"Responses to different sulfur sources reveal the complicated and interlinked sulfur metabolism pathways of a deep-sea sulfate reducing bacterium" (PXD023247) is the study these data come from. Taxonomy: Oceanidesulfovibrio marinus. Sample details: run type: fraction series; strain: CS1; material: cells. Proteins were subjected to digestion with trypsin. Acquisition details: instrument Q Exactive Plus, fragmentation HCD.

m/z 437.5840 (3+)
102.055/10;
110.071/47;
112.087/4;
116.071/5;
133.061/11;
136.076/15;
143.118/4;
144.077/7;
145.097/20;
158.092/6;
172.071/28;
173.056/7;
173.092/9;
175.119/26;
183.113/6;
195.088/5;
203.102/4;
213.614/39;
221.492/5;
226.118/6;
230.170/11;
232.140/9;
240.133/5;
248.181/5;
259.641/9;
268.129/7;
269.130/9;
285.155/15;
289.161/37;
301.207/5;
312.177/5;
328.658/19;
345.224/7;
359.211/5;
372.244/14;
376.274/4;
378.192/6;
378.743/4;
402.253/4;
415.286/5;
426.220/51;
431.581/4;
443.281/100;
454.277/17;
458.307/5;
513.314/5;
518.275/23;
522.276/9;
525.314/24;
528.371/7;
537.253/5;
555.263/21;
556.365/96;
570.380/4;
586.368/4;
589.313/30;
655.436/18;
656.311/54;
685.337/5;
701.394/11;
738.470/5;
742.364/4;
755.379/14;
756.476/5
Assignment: [+229.1629]-AAAIVTEHGGR
Estimated confidence: near certain
Could also be: none
Error: -0.3 ppm | Backbone bonds with an ion: 10 of 10 | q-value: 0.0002 | Measured neutral mass: 1309.730 Da | Order not fixed by the main ion series: none
Fragment assignments:
443.281: b3
556.365: b4
656.311: y6
426.220: y4
110.071: immonium H
213.614: y4 2+
289.161: y3
175.119: y1
555.263: y5
328.658: y6 2+
655.436: b5
372.244: b2
755.379: y7
230.170: cleaved tag
102.055: immonium E
269.130: y5-H2O 2+
232.140: y2
528.371: a4
158.092: y1-NH3
378.192: y7 2+
301.207: b1
756.476: b6
738.470: b6-H2O
537.253: y5-H2O
415.286: a3
195.088: internal HG
431.581: p-H2O 3+
112.087: immonium R-NH3